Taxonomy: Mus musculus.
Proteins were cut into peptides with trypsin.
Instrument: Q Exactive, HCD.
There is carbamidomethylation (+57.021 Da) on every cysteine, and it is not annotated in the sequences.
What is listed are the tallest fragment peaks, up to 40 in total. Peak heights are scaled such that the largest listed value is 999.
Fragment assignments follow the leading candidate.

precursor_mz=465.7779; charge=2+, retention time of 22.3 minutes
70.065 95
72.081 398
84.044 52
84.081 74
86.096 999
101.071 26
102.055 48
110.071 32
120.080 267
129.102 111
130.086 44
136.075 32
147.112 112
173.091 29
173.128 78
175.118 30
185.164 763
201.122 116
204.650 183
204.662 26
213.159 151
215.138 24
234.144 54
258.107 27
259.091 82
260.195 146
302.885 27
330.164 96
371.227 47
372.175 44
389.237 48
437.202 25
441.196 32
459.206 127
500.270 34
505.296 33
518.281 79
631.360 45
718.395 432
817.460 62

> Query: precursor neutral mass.
929.541 Da, the result of (m/z minus 1.00728) times 2.

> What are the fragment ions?
72.081 [immonium V], 84.044 [immonium E-H2O], 84.081 [immonium K-NH3], 86.096 [immonium L/I], 102.055 [immonium E], 129.102 [y1-H2O], 130.086 [y1-NH3], 147.112 [y1], 173.128 [internal-SL-CO], 185.164 [a2], 201.122 [internal-SL], 213.159 [b2], 259.091 [internal-EE], 260.195 [y2], 330.164 [internal-SLE], 371.227 [y3-H2O], 372.175 [internal-LEE], 389.237 [y3], 459.206 [internal-SLEE], 500.270 [y4-H2O], 518.281 [y4], 631.360 [y5], 718.395 [y6], 817.460 [y7]

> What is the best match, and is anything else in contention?
LVSLEELK
Confidence: 99%

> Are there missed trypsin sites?
The peptide contains none.